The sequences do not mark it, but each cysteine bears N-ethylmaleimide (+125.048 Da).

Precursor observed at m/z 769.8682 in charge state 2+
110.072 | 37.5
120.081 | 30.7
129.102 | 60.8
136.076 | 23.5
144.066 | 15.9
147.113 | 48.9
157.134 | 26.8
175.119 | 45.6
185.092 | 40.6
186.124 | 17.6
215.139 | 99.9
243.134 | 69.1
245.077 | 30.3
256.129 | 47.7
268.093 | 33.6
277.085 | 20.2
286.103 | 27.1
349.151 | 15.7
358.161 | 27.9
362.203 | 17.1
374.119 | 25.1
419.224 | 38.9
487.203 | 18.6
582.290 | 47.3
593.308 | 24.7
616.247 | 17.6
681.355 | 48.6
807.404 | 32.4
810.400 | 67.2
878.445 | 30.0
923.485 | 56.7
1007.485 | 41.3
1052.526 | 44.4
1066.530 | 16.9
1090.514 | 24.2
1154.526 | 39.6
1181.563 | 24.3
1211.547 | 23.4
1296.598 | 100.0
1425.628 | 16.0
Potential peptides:
1. IEDEELEVYGSGAK (99%)
Theoretical neutral mass: 1537.7148 Da
Explained intensity: 60%
Bonds covered: 11 of 13
Order not fixed by the main ion series: S11-A13
Labelled peaks: 147.11 [y1], 362.20 [y4], 419.22 [y5], 582.29 [y6], 681.36 [y7], 810.40 [y8], 923.49 [y9], 1052.53 [y10], 1181.56 [y11], 1296.60 [y12], 1425.63 [y13], 243.13 [b2], 358.16 [b3], 487.20 [b4], 616.25 [b5], 129.10 [y1-H2O], 215.14 [a2], 245.08 [int(ED)], 374.12 [int(EDE)], 136.08 [Imm-Y]

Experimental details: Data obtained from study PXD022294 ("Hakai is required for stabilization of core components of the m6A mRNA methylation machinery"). Organism of origin: Drosophila melanogaster. Sample details: strain: S2R+; material: cells; genotype: control knockdown (lacZ dsRNA). The sample was digested using trypsin. These are HCD spectra acquired on Q Exactive Plus.